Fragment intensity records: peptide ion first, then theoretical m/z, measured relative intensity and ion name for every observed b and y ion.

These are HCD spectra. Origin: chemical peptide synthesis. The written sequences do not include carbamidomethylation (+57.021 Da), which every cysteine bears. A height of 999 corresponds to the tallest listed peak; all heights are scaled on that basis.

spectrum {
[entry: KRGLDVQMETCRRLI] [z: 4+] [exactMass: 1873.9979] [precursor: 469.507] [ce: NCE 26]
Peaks
132.102,174 = y1+
245.186,29 = y2+
285.672,247 = b5++
335.206,154 = b6++
360.188,19 = y8+++
399.235,70 = b7++
409.737,117 = y6++
435.897,58 = y10+++
455.309,40 = b4+
464.755,36 = b8++
474.258,221 = y7++
529.277,28 = b9++
539.778,999 = y8++
570.336,152 = b5+
603.808,691 = y9++
653.342,239 = y10++
669.404,54 = b6+
710.855,39 = y11++
797.463,19 = b7+
}

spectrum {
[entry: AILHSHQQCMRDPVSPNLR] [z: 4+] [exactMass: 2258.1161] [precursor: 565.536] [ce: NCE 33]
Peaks
175.119,294 = y1+
185.128,384 = b2+
250.153,230 = y4++
288.203,24 = y2+
293.669,64 = y5++
391.730,24 = y7++
394.214,40 = b7++
402.246,120 = y3+
435.271,71 = b4+
493.231,139 = b12+++
499.299,521 = y4+
522.303,28 = b5+
525.582,31 = b13+++
527.294,32 = y9++
579.947,94 = y14+++
586.331,581 = y5+
587.615,38 = b15+++
592.814,80 = y10++
608.958,325 = y15+++
654.644,763 = y16+++
672.829,283 = y11++
685.399,72 = y6+
692.339,999 = y17+++
736.858,370 = y12++
739.343,92 = b12++
782.452,722 = y7+
787.869,32 = b13++
800.888,373 = y13++
837.404,83 = b14++
869.417,442 = y14++
912.933,830 = y15++
981.463,35 = y16++
}

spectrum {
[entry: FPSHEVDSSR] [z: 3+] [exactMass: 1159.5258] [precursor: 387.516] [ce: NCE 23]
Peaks
175.119,11 = y1+
232.609,3 = y4++
235.113,3 = b4++
245.128,12 = b2+
262.151,9 = y2+
282.143,7 = y5++
299.635,36 = b5++
346.664,4 = y6++
349.183,66 = y3+
406.682,17 = b7++
415.194,132 = y7++
450.198,3 = b8++
458.710,231 = y8++
464.210,147 = y4+
469.219,19 = b4+
507.236,999 = y9++
563.278,63 = y5+
598.262,25 = b5+
692.321,55 = y6+
829.380,15 = y7+
916.412,8 = y8+
}

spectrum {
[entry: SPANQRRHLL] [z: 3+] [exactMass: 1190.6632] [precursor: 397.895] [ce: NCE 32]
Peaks
132.102,9 = y1+
185.092,31 = b2+
245.186,17 = y2+
405.720,7 = b7++
411.756,16 = y6++
468.778,147 = y7++
474.250,15 = b8++
504.297,999 = y8++
530.792,5 = b9++
538.346,13 = y4+
552.823,435 = y9++
810.433,3 = b7+
}

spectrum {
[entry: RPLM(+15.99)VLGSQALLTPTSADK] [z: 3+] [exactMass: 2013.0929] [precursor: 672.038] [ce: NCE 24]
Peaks
147.113,92 = y1+
309.658,40 = y6++
435.747,76 = b8++
499.776,219 = b9++
535.295,999 = b10++
591.837,393 = b11++
613.349,58 = b5+
618.309,411 = y6+
648.379,160 = b12++
698.903,160 = b13++
719.357,666 = y7+
726.433,78 = b6+
783.455,65 = b7+
832.441,553 = y8+
945.525,213 = y9+
998.545,66 = b9+
1016.562,133 = y10+
1069.582,213 = b10+
1182.666,70 = b11+
}

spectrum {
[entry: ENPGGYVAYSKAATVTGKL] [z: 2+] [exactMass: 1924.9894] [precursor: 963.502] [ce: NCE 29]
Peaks
244.093,132 = b2+
260.197,95 = y2+
317.218,116 = y3+
398.167,29 = b4+
418.266,188 = y4+
455.188,44 = b5+
517.334,44 = y5+
618.252,68 = b6+
618.382,63 = y6+
689.419,29 = y7+
717.320,87 = b7+
760.456,63 = y8+
764.922,35 = y15++
788.357,52 = b8+
841.959,999 = y17++
888.551,56 = y9+
898.981,30 = y18++
951.421,33 = b9+
975.583,163 = y10+
1138.647,164 = y11+
1209.684,304 = y12+
1237.585,30 = b12+
1308.752,161 = y13+
1471.816,45 = y14+
1528.837,40 = y15+
1585.858,35 = y16+
1682.911,57 = y17+
}

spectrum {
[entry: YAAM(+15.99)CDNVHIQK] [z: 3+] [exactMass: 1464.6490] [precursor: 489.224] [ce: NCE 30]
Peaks
147.113,922 = y1+
235.108,999 = b2+
275.171,411 = y2+
388.255,325 = y3+
507.245,487 = y8++
525.314,566 = y4+
580.763,803 = y9++
616.282,988 = y10++
651.800,599 = y11++
853.453,236 = y7+
1013.483,611 = y8+
}

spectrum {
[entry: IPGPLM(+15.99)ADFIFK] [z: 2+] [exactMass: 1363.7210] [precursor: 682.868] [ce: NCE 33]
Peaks
147.113,276 = y1+
211.144,115 = b2+
268.166,64 = b3+
294.181,520 = y2+
365.218,73 = b4+
407.265,49 = y3+
444.220,4 = y7++
478.302,14 = b5+
500.762,17 = y8++
549.289,253 = y9++
554.334,131 = y4+
577.799,127 = y10++
625.338,16 = b6+
626.326,999 = y11++
669.361,49 = y5+
696.375,12 = b7+
740.398,146 = y6+
811.402,75 = b8+
887.433,117 = y7+
958.470,260 = b9+
1000.517,46 = y8+
1071.554,72 = b10+
1097.570,43 = y9+
1154.591,133 = y10+
1218.623,6 = b11+
1251.644,33 = y11+
}

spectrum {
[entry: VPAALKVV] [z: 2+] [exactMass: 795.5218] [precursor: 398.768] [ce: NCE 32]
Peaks
118.086,102 = y1+
197.128,83 = b2+
217.155,87 = y2+
268.166,23 = b3+
290.694,286 = b6++
300.708,1 = y6++
339.203,43 = b4+
340.229,49 = b7++
345.250,142 = y3+
349.234,999 = y7++
452.287,36 = b5+
458.334,53 = y4+
529.371,125 = y5+
580.382,141 = b6+
600.408,194 = y6+
679.450,13 = b7+
697.461,62 = y7+
}

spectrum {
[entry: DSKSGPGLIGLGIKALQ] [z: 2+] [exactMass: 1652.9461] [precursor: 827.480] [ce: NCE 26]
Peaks
147.076,145 = y1+
203.066,17 = b2+
260.160,54 = y2+
331.161,120 = b3+
331.198,13 = y3+
418.193,182 = b4+
459.293,222 = y4+
475.215,169 = b5+
541.796,18 = b12++
572.377,33 = y5+
598.338,122 = b13++
629.289,26 = b7+
629.398,187 = y6+
662.385,85 = b14++
697.904,672 = b15++
726.451,193 = y15++
742.373,207 = b8+
742.482,22 = y7+
754.446,999 = b16++
769.967,591 = y16++
799.504,319 = y8+
855.457,321 = b9+
912.588,142 = y9+
1025.563,181 = b11+
1082.584,70 = b12+
1179.746,144 = y12+
1195.668,534 = b13+
1236.767,135 = y13+
1323.799,186 = y14+
1394.800,16 = b15+
}